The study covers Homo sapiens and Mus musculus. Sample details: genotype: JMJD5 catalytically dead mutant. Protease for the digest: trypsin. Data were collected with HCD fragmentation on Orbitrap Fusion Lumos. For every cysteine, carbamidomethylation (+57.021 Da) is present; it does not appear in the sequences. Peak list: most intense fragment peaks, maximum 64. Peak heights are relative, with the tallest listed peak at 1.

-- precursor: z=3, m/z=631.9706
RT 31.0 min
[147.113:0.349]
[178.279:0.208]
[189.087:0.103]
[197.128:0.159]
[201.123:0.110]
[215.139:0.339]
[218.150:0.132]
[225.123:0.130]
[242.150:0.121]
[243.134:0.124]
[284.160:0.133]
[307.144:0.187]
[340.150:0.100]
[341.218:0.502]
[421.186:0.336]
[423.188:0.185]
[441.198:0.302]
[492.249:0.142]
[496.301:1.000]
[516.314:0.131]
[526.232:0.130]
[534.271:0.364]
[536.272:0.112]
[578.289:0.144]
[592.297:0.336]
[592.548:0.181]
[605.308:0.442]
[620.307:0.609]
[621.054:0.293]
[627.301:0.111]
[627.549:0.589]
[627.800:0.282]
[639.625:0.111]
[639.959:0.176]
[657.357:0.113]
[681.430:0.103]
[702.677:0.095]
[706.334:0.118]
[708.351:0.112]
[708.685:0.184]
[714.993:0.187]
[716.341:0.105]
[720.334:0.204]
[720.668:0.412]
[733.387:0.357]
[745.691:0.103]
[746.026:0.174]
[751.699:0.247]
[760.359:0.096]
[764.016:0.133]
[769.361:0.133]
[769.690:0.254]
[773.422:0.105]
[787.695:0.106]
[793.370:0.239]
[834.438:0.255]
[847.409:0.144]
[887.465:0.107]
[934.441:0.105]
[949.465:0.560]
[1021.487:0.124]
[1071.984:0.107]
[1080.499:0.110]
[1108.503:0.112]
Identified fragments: 147.113 y1 +K, 307.144 y2 +C, 421.186 y3 +N, 534.271 y4 +L, 605.308 y5 +A, 847.409 y7 +NQ, 934.441 y8 +S, 1108.503 y10 +SS, 189.087 b2 +ST, 657.357 b6, 716.341 y6-NH3, 284.160 b3-H2O
Rank 1: STIQNLESSSNQALNCK
Conf.: 0.99
Molecular formula: C75H128N24O31S
Calculated monoisotopic mass: 1892.8898 Da
Intensity explained: 18%
Bonds covered: 10 of 16
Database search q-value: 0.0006
Source protein: Intron Large complex component GCFC2 (GCFC2, P16383)
Location: 305-321
Measured neutral mass: 1892.890 Da